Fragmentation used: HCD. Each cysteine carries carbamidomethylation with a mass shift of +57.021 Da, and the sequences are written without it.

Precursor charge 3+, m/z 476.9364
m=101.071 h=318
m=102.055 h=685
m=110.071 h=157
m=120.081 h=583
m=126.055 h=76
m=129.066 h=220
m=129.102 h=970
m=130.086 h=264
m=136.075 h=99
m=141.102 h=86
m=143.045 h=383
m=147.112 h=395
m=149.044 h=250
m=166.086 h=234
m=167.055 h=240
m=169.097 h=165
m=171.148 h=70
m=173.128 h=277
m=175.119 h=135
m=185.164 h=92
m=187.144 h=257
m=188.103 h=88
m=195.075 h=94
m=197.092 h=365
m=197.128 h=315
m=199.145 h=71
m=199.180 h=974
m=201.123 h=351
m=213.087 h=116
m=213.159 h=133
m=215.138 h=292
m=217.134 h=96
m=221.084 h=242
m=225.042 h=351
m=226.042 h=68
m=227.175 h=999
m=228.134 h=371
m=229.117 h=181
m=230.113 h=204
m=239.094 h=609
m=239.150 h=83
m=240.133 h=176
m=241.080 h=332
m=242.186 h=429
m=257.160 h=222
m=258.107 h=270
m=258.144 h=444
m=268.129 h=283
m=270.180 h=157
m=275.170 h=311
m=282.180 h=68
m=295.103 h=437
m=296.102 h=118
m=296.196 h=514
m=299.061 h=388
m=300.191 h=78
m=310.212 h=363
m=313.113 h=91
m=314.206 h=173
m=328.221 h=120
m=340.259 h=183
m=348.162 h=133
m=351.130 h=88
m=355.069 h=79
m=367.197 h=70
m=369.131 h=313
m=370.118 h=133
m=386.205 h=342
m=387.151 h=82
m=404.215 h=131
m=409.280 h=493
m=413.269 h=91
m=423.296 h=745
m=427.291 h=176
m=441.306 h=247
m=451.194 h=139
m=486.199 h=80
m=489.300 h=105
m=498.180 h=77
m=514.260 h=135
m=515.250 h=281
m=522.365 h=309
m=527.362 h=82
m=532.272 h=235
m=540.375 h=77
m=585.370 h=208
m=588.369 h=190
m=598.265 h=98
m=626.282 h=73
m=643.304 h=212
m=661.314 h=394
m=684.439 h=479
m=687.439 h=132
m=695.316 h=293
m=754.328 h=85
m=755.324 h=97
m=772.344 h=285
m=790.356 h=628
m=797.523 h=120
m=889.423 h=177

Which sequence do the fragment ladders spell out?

The precursor at m/z 476.9364 with charge 3+ has a neutral mass of 1427.787 Da.

The y series goes from the C-terminus, and its starting value is water plus a proton (19.018):
y1 147.112: +128.094 = K
y2 275.170: +128.058 = Q
y3 404.215: +129.045 = E
y4 532.272: +128.057 = Q
y5 661.314: +129.042 = E
y6 790.356: +129.042 = E
y7 889.423: +99.067 = V
Going from the last y ion to the whole peptide (MH+): 539.37 = unidentified residues

b series from the N-terminal end, starting value H+ (1.007):
b2 227.175: +226.168 = perhaps L/I + L/I
b3 340.259: +113.084 = L/I
b4 441.306: +101.047 = T
b5 540.375: +99.069 = V

What the steps support is [226.168 Da]LTVVEEQEQK; they leave the rest open. Any L could be I.

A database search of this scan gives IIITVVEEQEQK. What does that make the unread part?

II weighs 226.168, for the gap of 226.168.
The peptide's calculated mass is 1427.787 Da.

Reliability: 0.99
Matched peaks: Q immonium (101.07), E immonium (102.06), y1-H2O (129.10), y1-NH3 (130.09), y1 (147.11), a2 (199.18), b2 (227.18), y2-H2O (257.16), y2-NH3 (258.14), y2 (275.17), internal TVV-H2O (282.18), internal ITV-H2O (296.20), internal TVV (300.19), internal IIT-H2O (310.21), internal ITV (314.21), internal IIT (328.22), b3 (340.26), y3-H2O (386.21), internal EEQ (387.15), y3 (404.22), b4-H2O (423.30), internal IITV (427.29), b4 (441.31), y4-H2O (514.26), y4-NH3 (515.25), b5-H2O (522.37), y4 (532.27), b5 (540.38), y5-H2O (643.30), y5 (661.31), y6-H2O (772.34), y6 (790.36), y7 (889.42)